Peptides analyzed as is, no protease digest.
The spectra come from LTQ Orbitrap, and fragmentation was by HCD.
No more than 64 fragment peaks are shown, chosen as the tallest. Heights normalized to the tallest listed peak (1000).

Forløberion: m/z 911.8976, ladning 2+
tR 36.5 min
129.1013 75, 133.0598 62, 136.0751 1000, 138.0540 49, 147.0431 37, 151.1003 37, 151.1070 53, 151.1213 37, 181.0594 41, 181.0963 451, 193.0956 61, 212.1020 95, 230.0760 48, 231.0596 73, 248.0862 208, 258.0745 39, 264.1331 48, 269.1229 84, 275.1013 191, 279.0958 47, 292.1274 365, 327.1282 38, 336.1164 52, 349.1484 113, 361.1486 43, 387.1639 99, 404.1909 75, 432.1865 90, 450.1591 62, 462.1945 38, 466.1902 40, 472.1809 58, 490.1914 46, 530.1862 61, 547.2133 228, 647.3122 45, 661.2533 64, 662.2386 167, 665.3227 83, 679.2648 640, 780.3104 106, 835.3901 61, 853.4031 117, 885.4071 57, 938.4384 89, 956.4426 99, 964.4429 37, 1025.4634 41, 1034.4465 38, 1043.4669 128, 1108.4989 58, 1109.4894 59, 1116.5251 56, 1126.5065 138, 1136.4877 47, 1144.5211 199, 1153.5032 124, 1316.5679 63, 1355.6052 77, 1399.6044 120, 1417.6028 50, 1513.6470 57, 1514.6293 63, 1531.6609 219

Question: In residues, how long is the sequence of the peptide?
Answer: The peptide is 17 residues long.

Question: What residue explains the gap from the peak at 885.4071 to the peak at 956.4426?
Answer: A residue mass of 71.0371, that of alanine (A), matches the observed gap of 71.0355.

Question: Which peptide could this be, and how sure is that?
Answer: YQGGTYSKASTPNGYDN
Estimated probability: 0.99

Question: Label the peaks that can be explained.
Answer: y1 = 133.0598, imm Y = 136.0751, internal PN = 212.1020, y2-18 = 230.0760, y2-17 = 231.0596, y2 = 248.0862, a2 = 264.1331, internal PNG = 269.1229, b2-17 = 275.1013, internal YD = 279.0958, b2 = 292.1274, internal GYD = 336.1164, b3 = 349.1484, internal PNGY = 432.1865, y4-18 = 450.1591, b5-17 = 490.1914, internal PNGYD = 547.2133, y6-18 = 661.2533, y6-17 = 662.2386, y6 = 679.2648, y7 = 780.3104, b8 = 885.4071, b9-18 = 938.4384, b9 = 956.4426, b10-18 = 1025.4634, b10 = 1043.4669, a11 = 1116.5251, b11-18 = 1126.5065, y11-17 = 1136.4877, b11 = 1144.5211, y11 = 1153.5032, y12 = 1316.5679, b13 = 1355.6052, y13-18 = 1399.6044, y13 = 1417.6028, y15-18 = 1513.6470, y15-17 = 1514.6293, y15 = 1531.6609

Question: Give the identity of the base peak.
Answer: At m/z 136.0751 the ion is imm Y, which denotes the immonium ion of tyrosine.

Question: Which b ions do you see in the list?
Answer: b2, b3, b8, b9, b10, b11 and b13.

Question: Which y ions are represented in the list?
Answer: y1, y2, y6, y7, y11, y12, y13 and y15.